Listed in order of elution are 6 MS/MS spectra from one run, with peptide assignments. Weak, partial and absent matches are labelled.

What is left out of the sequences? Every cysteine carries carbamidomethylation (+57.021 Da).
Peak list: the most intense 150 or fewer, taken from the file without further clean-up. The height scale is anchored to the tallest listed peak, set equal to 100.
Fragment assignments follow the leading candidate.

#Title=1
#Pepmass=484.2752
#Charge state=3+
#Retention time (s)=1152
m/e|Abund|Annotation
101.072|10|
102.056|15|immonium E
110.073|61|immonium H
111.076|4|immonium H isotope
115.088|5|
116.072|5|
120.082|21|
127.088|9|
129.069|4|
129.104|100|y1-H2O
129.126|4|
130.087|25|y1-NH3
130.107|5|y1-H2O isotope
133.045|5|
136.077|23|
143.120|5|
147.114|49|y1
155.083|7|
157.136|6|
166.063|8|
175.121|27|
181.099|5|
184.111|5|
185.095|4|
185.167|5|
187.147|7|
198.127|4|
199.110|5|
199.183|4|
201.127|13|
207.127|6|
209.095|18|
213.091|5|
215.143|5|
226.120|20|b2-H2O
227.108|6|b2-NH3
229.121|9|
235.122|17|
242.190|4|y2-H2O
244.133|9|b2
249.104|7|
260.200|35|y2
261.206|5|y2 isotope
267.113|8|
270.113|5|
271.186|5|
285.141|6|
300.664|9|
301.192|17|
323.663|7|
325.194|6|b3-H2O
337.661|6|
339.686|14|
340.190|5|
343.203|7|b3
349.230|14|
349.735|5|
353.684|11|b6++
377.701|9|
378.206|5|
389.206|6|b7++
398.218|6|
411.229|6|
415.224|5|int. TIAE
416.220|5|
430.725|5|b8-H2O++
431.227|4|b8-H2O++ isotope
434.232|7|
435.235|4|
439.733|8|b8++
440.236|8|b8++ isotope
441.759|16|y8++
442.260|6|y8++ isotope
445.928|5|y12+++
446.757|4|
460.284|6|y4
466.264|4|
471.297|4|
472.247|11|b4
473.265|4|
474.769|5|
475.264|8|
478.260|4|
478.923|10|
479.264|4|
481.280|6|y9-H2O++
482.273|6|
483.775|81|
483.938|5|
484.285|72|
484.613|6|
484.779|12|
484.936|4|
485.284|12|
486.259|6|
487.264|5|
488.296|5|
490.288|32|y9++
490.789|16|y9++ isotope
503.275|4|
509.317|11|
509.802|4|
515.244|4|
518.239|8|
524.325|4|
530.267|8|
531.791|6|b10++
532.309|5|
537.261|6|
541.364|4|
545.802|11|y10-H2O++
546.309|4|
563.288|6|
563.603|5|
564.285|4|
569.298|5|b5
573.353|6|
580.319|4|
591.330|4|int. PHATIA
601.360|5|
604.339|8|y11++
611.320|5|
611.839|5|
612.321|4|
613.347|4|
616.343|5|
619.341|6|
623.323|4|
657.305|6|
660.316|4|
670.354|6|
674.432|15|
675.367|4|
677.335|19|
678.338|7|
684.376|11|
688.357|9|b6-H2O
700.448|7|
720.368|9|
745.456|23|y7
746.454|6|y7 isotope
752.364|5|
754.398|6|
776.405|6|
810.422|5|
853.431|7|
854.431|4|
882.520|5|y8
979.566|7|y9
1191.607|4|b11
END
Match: DKVEPHATIAEIK
Certainty: confident
Modified residues: none
Elemental formula: C64H107N17O21
Bond coverage: 12 of 12
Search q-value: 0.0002
Species: Homo sapiens

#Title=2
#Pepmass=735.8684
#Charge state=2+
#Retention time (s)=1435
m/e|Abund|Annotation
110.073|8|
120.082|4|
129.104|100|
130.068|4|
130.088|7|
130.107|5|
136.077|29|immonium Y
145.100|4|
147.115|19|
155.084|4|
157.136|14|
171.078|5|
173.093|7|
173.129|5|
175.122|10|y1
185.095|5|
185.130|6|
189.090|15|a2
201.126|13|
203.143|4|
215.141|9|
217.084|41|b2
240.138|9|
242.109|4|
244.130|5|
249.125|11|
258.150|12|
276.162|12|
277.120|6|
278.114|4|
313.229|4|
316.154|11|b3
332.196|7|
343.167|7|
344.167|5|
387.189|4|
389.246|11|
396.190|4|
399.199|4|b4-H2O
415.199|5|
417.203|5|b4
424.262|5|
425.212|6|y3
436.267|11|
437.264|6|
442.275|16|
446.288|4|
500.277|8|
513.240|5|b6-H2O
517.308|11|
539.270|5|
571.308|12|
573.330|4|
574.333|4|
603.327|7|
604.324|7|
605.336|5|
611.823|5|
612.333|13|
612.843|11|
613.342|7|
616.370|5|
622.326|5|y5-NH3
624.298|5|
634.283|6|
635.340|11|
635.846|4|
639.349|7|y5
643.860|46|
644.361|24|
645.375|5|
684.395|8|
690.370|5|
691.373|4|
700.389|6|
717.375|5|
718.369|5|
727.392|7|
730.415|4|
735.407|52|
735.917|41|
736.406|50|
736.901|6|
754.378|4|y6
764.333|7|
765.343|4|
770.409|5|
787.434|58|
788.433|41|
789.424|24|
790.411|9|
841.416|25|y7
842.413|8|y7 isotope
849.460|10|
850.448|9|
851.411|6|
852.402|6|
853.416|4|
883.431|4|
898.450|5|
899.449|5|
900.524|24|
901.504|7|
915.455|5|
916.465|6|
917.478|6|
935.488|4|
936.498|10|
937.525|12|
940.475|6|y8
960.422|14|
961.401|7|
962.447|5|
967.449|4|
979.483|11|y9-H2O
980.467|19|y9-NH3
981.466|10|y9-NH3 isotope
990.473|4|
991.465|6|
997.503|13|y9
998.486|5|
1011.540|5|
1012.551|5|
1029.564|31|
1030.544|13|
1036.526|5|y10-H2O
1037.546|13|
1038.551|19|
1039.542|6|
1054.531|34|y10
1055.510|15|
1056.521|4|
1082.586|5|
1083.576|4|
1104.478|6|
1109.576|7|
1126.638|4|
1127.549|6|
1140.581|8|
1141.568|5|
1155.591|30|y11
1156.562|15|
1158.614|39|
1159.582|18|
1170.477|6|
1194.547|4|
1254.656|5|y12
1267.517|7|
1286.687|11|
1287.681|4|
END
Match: SEVTGGVSDTISYR
Certainty: confident
Modified residues: none
Elemental formula: C61H99N17O25
Bond coverage: 10 of 13
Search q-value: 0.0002
Species: Homo sapiens

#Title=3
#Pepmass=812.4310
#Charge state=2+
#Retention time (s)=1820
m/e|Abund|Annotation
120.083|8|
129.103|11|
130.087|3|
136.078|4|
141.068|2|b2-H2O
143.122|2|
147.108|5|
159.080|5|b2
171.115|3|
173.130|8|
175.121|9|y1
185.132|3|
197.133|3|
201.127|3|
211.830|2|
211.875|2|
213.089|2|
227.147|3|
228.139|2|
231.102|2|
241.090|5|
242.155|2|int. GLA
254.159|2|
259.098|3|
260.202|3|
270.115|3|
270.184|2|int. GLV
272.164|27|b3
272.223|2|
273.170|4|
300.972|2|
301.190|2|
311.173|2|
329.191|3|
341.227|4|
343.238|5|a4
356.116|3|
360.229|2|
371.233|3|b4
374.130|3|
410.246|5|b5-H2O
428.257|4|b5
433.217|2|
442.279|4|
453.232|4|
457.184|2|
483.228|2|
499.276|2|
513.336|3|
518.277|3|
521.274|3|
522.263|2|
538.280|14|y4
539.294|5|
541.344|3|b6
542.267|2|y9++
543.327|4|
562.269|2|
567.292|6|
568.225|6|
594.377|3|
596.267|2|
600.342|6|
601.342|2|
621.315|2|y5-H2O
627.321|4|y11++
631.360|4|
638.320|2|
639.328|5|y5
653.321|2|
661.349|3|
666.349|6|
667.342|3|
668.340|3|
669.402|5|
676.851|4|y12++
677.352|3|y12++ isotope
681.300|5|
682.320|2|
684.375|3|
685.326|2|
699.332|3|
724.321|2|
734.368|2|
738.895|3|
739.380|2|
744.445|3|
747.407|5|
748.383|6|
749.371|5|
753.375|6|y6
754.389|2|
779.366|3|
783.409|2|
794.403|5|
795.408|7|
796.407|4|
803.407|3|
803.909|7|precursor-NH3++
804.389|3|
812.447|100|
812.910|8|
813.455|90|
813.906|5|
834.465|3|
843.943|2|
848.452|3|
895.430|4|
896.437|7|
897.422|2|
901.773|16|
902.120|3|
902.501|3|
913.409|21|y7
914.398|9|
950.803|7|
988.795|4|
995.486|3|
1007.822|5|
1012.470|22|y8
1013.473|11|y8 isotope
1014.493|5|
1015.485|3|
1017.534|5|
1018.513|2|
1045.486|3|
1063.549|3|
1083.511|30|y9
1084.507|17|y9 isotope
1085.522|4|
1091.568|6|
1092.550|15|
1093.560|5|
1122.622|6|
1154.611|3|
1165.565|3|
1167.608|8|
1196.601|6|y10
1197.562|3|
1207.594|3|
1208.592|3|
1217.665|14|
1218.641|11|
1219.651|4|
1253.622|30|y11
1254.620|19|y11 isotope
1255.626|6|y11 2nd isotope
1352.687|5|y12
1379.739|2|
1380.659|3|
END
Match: TGLVGLAVCNTPHER
Certainty: confident
Modified residues: only the fixed ones
Elemental formula: C68H114N22O22S
Bond coverage: 11 of 14
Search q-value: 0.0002
Species: Homo sapiens

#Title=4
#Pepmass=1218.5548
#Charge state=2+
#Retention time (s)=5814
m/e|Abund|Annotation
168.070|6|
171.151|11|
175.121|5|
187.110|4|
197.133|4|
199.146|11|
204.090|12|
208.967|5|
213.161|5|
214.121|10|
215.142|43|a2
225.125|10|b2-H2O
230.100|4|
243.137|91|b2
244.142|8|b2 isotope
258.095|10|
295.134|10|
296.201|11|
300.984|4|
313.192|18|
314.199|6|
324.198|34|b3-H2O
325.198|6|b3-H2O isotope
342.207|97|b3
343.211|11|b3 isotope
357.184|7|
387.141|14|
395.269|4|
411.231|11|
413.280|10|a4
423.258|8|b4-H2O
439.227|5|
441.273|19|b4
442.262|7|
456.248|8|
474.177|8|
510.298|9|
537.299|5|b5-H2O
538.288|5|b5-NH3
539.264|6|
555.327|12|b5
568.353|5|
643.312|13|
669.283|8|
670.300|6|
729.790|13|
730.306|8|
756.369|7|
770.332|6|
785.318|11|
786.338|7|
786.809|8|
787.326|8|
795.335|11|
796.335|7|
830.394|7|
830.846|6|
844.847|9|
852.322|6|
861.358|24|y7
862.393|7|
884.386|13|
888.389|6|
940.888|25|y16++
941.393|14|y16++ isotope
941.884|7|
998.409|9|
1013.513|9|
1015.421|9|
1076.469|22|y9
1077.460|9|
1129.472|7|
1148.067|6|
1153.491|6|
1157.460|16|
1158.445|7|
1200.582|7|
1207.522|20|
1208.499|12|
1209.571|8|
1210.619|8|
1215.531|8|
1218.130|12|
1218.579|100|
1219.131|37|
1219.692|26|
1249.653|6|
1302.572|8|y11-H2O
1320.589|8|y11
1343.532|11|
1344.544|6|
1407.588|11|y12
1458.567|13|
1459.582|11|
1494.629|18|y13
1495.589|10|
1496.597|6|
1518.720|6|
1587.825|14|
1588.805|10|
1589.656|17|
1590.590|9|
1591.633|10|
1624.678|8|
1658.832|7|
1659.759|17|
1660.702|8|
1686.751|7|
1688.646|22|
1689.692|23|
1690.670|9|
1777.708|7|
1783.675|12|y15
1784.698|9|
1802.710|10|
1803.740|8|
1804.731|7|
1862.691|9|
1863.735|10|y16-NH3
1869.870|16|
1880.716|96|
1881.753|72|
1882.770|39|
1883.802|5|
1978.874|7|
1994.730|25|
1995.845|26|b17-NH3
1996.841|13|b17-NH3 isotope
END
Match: EIVVNPCESSLMSQHWDMVSS via the M+1 peak
Certainty: probable
Modified residues: only the fixed ones
Elemental formula: C102H159N27O36S3
Bond coverage: 10 of 20
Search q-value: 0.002
Species: Homo sapiens

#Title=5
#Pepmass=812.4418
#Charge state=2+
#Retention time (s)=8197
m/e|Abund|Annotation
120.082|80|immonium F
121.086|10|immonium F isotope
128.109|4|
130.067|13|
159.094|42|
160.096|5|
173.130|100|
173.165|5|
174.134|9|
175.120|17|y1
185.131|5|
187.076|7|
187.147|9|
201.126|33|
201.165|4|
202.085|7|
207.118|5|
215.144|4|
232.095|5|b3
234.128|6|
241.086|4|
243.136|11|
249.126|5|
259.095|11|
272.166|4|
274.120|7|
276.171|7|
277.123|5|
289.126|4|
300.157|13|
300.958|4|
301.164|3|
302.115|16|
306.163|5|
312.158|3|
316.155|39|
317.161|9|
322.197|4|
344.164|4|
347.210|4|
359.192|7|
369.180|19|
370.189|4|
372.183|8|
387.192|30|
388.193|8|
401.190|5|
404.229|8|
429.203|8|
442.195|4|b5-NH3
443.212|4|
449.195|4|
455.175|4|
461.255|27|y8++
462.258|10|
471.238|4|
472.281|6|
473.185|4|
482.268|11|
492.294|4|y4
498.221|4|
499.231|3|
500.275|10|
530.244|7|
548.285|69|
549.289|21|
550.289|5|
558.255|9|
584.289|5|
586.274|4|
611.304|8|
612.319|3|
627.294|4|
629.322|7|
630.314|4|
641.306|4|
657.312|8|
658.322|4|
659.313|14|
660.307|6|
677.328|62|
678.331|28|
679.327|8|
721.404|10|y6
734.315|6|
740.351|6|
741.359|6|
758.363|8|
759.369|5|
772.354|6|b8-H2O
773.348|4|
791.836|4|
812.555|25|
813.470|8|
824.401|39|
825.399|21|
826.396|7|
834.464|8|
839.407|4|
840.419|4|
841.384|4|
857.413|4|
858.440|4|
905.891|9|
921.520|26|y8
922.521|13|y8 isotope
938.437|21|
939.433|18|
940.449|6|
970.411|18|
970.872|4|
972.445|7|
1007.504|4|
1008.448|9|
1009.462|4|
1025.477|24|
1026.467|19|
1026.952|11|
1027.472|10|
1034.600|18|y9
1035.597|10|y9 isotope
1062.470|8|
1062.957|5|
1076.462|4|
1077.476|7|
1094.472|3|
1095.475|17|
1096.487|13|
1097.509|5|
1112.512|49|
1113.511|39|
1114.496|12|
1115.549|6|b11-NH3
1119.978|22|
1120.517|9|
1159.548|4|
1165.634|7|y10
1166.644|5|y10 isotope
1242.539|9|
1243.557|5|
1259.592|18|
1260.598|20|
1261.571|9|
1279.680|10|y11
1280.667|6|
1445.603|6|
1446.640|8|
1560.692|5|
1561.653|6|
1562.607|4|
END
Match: SGSINMLSLTQGLFR
Certainty: likely

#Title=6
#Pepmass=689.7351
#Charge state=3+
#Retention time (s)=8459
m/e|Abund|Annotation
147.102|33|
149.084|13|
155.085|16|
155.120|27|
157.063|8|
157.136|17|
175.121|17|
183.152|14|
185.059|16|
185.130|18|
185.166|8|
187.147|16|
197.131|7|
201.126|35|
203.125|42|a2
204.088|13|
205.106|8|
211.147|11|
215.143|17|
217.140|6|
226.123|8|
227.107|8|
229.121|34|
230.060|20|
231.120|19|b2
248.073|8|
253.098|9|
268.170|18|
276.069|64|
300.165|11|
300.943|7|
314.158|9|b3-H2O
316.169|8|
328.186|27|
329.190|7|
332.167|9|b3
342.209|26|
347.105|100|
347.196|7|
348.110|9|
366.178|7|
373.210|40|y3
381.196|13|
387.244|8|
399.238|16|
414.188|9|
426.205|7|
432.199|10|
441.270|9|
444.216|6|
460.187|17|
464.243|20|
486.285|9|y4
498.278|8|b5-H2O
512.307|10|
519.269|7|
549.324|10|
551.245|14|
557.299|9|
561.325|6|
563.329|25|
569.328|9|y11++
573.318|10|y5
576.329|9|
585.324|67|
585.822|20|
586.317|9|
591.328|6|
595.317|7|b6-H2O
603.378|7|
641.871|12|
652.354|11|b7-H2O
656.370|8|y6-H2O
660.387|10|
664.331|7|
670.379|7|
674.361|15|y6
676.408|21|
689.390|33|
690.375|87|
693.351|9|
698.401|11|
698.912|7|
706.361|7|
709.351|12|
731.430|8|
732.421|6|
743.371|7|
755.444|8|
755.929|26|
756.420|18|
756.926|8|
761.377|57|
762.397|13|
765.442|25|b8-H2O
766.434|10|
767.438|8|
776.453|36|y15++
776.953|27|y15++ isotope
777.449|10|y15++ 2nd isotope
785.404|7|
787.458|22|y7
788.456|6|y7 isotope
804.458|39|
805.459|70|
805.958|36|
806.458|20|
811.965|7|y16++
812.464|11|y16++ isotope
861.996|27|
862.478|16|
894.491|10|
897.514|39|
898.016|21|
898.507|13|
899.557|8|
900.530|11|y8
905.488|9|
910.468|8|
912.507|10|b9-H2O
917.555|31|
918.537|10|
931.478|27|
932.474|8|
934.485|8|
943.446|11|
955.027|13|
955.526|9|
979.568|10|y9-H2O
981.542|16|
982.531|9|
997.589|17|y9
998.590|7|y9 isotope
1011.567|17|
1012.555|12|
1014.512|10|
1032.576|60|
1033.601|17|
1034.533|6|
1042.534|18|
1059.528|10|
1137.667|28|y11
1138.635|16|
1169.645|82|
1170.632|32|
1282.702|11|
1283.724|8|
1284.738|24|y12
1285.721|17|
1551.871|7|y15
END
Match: VMTIAPGLFGT[Dehydrated]PLLTSLPEK
Certainty: likely
Runners-up: VMT[Dehydrated]IAPGLFGTPLLTSLPEK [unlikely]
These differ only in where the modification sits.

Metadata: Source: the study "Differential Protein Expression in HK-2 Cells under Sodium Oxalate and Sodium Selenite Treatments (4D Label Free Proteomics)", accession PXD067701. The sample material stems from Homo sapiens. enzyme=trypsin. Spectra from Q Exactive, fragmentation method HCD.